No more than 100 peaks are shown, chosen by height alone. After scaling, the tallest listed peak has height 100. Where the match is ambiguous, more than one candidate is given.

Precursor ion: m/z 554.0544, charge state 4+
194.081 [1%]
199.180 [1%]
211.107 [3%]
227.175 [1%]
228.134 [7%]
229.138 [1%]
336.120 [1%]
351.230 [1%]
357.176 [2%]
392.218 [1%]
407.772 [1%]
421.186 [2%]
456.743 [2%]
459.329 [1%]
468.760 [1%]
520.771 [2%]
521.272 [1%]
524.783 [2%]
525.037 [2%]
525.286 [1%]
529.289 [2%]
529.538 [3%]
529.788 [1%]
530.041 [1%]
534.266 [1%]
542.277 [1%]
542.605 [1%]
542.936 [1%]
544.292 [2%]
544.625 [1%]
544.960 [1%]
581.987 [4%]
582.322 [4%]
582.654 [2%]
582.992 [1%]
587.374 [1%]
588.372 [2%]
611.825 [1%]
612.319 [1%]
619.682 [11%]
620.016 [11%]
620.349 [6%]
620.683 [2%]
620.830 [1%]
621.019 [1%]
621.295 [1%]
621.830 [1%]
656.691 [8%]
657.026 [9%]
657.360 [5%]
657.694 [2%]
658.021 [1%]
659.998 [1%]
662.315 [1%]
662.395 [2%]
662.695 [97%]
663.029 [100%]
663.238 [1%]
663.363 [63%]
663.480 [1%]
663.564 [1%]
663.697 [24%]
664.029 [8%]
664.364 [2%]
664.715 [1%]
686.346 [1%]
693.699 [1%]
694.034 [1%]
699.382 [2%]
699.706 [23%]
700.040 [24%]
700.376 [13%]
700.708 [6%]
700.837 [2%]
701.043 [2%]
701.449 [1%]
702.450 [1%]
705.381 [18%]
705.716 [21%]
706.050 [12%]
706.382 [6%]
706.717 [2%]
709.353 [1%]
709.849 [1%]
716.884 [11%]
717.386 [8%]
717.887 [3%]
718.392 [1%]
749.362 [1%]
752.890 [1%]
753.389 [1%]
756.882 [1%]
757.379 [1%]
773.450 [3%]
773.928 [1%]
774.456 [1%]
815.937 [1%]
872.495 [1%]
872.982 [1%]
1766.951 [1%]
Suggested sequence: VQEILTARDDQ[Deamidated]EILEALKK - 75%
Observed mass: 2212.188 Da
Fragment annotation: 199.180 -> int IL-CO, 211.107 -> b2-NH3, 227.175 -> int IL, 228.134 -> b2, 229.138 -> b2 13C, 351.230 -> y6^2, 357.176 -> b3, 407.772 -> y7^2, 459.329 -> y4, 529.289 -> y18^4, 529.538 -> y18^4 13C, 529.788 -> y18^4 13C2, 530.041 -> y18^4 13C3, 544.292 -> y14^3, 544.625 -> y14^3 13C, 544.960 -> y14^3 13C2, 581.987 -> y15^3, 582.322 -> y15^3 13C, 582.654 -> y15^3 13C2, 582.992 -> y15^3 13C3, 588.372 -> y5, 619.682 -> y16^3, 620.016 -> y16^3 13C, 620.349 -> y16^3 13C2, 620.683 -> y16^3 13C3, 662.695 -> y17^3, 663.029 -> y17^3 13C, 663.363 -> y17^3 13C2, 663.697 -> y17^3 13C3, 701.449 -> y6, 702.450 -> y6 13C, 705.381 -> y18^3, 705.716 -> y18^3 13C, 706.050 -> y18^3 13C2, 706.382 -> y18^3 13C3, 756.882 -> b13^2, 757.379 -> b13^2 13C, 815.937 -> y14^2

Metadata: Proteins were cut into peptides with trypsin. Mass spectrometer: LTQ Orbitrap Velos. Fragmentation method: CID.